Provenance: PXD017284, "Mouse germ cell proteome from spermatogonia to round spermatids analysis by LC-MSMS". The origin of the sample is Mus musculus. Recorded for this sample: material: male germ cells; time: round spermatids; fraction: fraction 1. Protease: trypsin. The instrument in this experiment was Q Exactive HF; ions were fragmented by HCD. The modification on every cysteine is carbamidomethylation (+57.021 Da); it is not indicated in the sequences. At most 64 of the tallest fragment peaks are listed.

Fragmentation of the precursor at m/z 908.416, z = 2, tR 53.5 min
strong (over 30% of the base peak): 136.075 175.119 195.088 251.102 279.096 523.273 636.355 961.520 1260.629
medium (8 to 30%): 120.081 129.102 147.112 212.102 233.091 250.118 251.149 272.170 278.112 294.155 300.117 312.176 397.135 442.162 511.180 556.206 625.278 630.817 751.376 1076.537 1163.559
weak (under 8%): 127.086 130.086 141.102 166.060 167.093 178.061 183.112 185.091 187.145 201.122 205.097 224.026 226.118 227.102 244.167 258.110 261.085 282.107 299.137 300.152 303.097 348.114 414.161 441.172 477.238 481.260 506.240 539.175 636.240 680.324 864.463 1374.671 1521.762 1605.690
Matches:
1. N[Deamidated]YYNPSDPIDIPNHR 0.95
PTMs: deamidation on N1 | Monoisotopic mass: 1814.8224 Da | Bond coverage: 12 of 14 | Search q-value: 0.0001
Ions assigned: imm. Y at 136.075 | y1 at 175.119 | internal PS at 185.091 | internal NP at 212.102 | internal YN-CO at 250.118 | a2 at 251.102 | b2-H2O at 261.085 | internal YN at 278.112 | b2 at 279.096 | internal PSD-H2O at 282.107 | internal PSD at 300.117 | y2 at 312.176 | a3 at 414.161 | internal YYN at 441.172 | b3 at 442.162 | y8(2+) at 481.260 | y4-NH3 at 506.240 | y4 at 523.273 | b4-NH3 at 539.175 | b4 at 556.206 | internal PSDPID at 625.278 | y11(2+) at 630.817 | y5 at 636.355 | y6 at 751.376 | y7 at 864.463 | y8 at 961.520 | y9 at 1076.537 | y10 at 1163.559 | y11 at 1260.629 | y12 at 1374.671